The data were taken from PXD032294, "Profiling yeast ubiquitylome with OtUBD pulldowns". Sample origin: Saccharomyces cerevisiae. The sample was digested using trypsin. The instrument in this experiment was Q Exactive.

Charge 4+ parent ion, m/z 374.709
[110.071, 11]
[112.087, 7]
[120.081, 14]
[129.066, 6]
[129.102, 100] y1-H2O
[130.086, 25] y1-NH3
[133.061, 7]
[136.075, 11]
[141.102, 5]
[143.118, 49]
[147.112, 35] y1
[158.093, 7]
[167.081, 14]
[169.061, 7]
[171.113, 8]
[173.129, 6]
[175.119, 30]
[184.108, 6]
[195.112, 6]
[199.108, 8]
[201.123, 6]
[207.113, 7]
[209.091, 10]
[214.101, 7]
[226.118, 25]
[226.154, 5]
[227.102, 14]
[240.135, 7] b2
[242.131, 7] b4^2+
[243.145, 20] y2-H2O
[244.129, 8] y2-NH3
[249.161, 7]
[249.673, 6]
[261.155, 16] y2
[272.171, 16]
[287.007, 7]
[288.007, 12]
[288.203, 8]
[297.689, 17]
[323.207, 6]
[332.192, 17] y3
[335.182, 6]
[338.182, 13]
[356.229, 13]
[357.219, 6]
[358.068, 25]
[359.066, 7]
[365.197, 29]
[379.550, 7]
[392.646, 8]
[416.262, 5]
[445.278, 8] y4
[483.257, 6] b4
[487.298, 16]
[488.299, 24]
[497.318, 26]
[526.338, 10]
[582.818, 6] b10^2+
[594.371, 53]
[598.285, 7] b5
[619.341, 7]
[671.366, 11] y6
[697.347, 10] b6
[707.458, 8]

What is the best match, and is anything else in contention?
(-17.03)-QKKDDVKPELANK [99%]